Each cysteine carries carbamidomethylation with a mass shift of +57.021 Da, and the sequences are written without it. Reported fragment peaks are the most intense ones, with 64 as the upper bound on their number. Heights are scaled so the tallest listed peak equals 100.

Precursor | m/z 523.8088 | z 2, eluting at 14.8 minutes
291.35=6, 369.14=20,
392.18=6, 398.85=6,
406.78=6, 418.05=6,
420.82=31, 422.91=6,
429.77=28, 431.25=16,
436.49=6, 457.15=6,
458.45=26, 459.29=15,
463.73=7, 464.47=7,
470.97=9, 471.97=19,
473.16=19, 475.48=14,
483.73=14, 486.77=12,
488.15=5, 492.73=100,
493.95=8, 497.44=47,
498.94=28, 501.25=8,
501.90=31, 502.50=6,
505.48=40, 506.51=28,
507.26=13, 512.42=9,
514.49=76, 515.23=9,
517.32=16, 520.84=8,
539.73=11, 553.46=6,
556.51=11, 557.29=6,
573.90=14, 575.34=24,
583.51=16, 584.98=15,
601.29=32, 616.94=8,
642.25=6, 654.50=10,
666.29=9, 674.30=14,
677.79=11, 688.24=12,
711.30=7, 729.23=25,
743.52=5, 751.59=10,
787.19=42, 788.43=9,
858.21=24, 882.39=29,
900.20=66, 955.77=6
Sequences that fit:
1. TSEKEVILK (secure, 99%)
PTMs: none
Mass error: +1.1 ppm
Bonds covered: 8 of 8
Protein's organism: Trichococcus patagoniensis
Peak labels: 471.97 -> y4; 601.29 -> y5; 729.23 -> y6; 858.21 -> y7; 429.77 -> y7++; 473.16 -> y8++; 674.30 -> b6; 787.19 -> b7; 900.20 -> b8; 711.30 -> y6-H2O; 882.39 -> b8-H2O; 418.05 -> a4; 514.49 -> parent-H2O++

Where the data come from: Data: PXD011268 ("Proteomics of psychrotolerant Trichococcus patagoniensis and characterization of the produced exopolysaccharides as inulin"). The material is from Trichococcus patagoniensis. Sample details: strain: DSM 18806T; material: cells; treatment: growth at 30 °C; extract: French press lysate, in-gel tryptic digest; fraction: gel slice c. The protease here was trypsin. The instrument in this experiment was LTQ Orbitrap; ions were fragmented by CID. Expect fragment mass errors of up to 0.5 m/z.